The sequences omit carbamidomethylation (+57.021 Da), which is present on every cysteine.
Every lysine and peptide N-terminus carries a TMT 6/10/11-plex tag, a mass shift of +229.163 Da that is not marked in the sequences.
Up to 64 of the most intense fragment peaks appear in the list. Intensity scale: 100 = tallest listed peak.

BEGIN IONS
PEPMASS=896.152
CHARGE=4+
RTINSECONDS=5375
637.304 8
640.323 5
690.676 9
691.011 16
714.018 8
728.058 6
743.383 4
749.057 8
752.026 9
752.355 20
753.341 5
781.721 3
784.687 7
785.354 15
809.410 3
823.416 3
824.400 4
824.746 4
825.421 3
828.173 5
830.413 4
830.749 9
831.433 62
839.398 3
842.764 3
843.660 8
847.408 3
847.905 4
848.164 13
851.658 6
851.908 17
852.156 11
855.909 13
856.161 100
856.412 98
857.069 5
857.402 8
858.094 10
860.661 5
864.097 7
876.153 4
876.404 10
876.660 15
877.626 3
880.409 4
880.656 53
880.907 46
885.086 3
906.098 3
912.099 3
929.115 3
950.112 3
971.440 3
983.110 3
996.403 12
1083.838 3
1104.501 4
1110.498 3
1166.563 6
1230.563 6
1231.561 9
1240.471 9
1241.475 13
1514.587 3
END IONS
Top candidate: EYDDEDEDKKDS(ph)DM(ox)LNSEFFGNR, probability 0.85
Formula: C140[13C]12H229N33[15N]3O59PS; Share of listed intensity explained: 14%; Bond coverage: 6 of 22; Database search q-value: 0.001; Protein: HECT-type E3 ubiquitin transferase (PF3D7_0704600, C0H4K6); Protein positions: 3117-3139; Order not fixed by the main ion series: E1-D3, D4-D6, E7-D8, K9-D11, S12-D13, M14-E18, F19-R23
Labelled peaks: 640.323 [y_5], 1230.563 [y_10], 637.304 [b_3], 996.403 [b_6], 1240.471 [b_8], 690.676 [b_11+++], 784.687 [b_13+++], 1166.563 [y_10-CH4SO], 1110.498 [b_12-NH3++], 691.011 [b_11+++ 13C], 1231.561 [y_10 13C], 1241.475 [b_8 13C]

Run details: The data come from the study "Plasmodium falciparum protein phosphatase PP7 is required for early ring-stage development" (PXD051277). Taxonomy: Plasmodium falciparum 3D7. Conditions of this sample: strain: 3D7 DiCre PP7-HA:loxP; material: schizonts (saponin-lysed parasite pellet); medium: RPMI 1640 with Albumax II in human erythrocytes; extract: SMOAC phosphopeptide enrichment, basic reversed-phase fractionation; tmt channels: vehicle (DMSO) vs rapamycin-induced PP7 disruption, 5 each; fraction: fraction 4. Proteins were cut into peptides with trypsin. MS instrument: Orbitrap Eclipse | fragmentation: CID.